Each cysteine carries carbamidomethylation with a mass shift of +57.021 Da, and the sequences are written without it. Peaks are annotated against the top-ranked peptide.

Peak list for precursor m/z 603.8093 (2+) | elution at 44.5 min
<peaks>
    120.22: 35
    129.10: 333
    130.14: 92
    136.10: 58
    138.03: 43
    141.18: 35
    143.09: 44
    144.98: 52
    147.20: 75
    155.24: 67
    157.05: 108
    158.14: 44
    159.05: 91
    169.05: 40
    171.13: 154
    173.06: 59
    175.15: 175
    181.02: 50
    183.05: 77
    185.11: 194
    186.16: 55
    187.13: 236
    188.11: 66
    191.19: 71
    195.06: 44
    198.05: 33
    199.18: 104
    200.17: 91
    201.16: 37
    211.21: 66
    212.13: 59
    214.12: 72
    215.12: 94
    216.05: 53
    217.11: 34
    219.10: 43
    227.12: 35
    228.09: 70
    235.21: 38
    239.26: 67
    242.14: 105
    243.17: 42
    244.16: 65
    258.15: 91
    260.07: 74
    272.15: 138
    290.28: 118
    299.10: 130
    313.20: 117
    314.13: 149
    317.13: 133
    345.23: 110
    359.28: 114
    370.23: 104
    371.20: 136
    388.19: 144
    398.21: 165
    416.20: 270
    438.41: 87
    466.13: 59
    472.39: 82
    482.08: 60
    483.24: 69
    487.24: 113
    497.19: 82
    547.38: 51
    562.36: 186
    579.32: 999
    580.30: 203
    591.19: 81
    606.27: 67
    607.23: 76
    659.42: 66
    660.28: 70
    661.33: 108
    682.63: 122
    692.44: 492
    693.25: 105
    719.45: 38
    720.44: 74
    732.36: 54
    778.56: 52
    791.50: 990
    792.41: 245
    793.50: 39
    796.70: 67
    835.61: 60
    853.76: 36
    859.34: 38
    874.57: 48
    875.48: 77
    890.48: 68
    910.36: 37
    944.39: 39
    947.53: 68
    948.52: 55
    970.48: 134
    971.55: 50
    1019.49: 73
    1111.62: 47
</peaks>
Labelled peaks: 175.15 [y1 +R]; 579.32 [y5]; 692.44 [y6 +I]; 791.50 [y7 +V]; 890.48 [y8 +V]; 947.53 [y9 +G]; 260.07 [b3 +GSD]; 317.13 [b4 +G]; 416.20 [b5 +V]; 157.05 [y1-H2O]; 562.36 [y5-NH3]; 242.14 [b3-H2O]; 299.10 [b4-H2O]; 398.21 [b5-H2O]; 497.19 [b6-H2O]; 388.19 [a5]; 487.24 [a6]; 136.10 [imm. Y]; 580.30 [y5 13C]; 693.25 [y6 13C]; 792.41 [y7 13C]
Top candidate: GSDGVVIPGSYR
Reliability: 99%
Modified residues: none; Elemental formula: C52H83N15O18; Calculated monoisotopic mass: 1205.6041 Da; Error: -0.0 ppm; Source protein: Penicillin-binding protein PbpB (pbpB, A0R022); Location: 257-268; Order not fixed by the main ion series: G1-D3, P8-Y11

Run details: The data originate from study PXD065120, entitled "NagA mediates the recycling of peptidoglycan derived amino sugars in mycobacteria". Material from Mycolicibacterium smegmatis was analysed. Sample conditions: material: whole cells; medium: Middlebrook 7H9; time: mid-exponential phase (OD600 0.8); genotype: wild type. The protease used was trypsin. Source instrument: Orbitrap Fusion. Fragment tolerance: 0.5 m/z.